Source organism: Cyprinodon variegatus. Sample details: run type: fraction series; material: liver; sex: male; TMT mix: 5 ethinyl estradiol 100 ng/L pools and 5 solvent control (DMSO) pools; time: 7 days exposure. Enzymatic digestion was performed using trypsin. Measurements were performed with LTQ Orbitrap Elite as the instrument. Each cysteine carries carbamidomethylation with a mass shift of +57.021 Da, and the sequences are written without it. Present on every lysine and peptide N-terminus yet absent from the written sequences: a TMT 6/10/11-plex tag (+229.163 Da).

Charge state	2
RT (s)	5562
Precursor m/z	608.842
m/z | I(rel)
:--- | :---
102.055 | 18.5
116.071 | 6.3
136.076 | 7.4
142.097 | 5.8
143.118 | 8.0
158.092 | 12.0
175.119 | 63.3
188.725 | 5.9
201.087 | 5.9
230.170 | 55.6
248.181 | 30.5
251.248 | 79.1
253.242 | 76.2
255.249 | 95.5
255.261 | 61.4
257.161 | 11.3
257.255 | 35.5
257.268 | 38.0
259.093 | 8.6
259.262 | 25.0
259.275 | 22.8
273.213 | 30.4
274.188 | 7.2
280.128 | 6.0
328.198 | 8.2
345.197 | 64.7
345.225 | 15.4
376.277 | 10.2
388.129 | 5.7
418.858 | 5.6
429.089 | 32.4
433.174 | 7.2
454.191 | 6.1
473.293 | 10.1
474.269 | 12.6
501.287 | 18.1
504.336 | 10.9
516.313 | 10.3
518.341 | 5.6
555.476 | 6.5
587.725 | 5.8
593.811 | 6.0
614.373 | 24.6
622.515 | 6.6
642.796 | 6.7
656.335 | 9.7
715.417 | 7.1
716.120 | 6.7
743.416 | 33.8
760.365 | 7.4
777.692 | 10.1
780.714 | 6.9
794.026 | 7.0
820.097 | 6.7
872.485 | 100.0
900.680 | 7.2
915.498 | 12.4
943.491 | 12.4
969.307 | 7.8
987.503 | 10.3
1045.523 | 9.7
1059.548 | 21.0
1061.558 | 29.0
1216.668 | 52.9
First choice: N[+0.9840]GVLEEAVR (0.99)
Mods: deamidation on N1 | Molecular formula: C49[13C]4H90N13[15N]O18 | Backbone bonds with an ion: 7 of 8 | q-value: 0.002 | Neutral mass: 1215.669 Da | Stretches of unproven order: G2-V3
Fragment assignments: imm E (102.055), y1-NH3 (158.092), y1 (175.119), cleaved tag (230.170), y2-NH3 (257.161), y2 (274.188), y3-NH3 (328.198), b1 (345.197), y3 (345.225), a3 (473.293), y4 (474.269), b3 (501.287), b4 (614.373), a5 (715.417), b5 (743.416), y8 (872.485), a7 (915.498), b7 (943.491), precursor (1216.668)